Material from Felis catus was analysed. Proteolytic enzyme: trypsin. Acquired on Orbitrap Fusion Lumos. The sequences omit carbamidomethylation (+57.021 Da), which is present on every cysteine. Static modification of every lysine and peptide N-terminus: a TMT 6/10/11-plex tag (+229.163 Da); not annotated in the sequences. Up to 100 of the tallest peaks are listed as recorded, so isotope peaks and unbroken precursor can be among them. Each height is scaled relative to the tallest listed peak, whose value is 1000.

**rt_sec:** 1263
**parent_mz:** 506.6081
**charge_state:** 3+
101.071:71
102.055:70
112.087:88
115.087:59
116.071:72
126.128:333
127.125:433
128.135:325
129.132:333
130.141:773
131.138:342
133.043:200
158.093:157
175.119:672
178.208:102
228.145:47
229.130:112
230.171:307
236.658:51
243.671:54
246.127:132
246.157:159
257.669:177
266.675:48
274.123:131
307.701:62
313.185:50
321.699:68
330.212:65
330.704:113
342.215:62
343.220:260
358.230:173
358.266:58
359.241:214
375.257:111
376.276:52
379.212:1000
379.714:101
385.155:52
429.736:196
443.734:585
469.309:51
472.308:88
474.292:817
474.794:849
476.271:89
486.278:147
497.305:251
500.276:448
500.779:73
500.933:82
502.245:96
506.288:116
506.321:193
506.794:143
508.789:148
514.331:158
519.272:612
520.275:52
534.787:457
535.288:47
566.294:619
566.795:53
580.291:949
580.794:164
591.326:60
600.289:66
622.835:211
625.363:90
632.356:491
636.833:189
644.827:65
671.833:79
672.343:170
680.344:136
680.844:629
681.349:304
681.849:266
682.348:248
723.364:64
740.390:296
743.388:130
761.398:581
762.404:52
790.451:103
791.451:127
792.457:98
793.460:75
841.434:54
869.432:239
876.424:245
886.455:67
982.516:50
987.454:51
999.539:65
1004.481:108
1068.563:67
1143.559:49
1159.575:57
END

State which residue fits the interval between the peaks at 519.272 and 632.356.
gap=113.084; residue=leucine or isoleucine (L/I); residue mass=113.084

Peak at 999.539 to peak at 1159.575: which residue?
Between the peaks lies a gap of 160.036, matching cysteine (C) with carbamidomethylation, for which the residue mass is 160.031.

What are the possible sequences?
QRQDELCLAR
Reliability: 99%

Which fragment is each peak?
175.12 (y_1), 246.16 (y_2), 359.24 (y_3), 519.27 (y_4), 632.36 (y_5), 761.40 (y_6), 876.42 (y_7), 1004.48 (y_8), 358.23 (b_1), 514.33 (b_2), 257.67 (b_2^2), 321.70 (b_3^2), 379.21 (b_4^2), 886.46 (b_5), 443.73 (b_5^2), 999.54 (b_6), 500.28 (b_6^2), 1159.58 (b_7), 580.29 (b_7^2), 636.83 (b_8^2), 158.09 (y_1-NH3), 228.15 (y_2-H2O), 229.13 (y_2-NH3), 342.22 (y_3-NH3), 502.25 (y_4-NH3), 743.39 (y_6-H2O), 987.45 (y_8-NH3), 1143.56 (y_9-NH3), 497.31 (b_2-NH3), 625.36 (b_3-NH3), 313.19 (b_3-NH3^2), 740.39 (b_4-NH3), 869.43 (b_5-NH3), 982.52 (b_6-NH3), 500.93 (p-NH3^3), 246.13 (int. LC-CO), 274.12 (int. LC), 101.07 (immonium Q), 102.06 (immonium E), 112.09 (immonium R-NH3), 133.04 (immonium C(cam)), 230.17 (intact tag), 126.13 (reporter ion), 127.13 (reporter ion), 128.14 (reporter ion), 129.13 (reporter ion), 130.14 (reporter ion), 131.14 (reporter ion), 379.71 (b_4^2+i), 500.78 (b_6^2+i), 520.28 (y_4+i), 580.79 (b_7^2+i), 762.40 (y_6+i)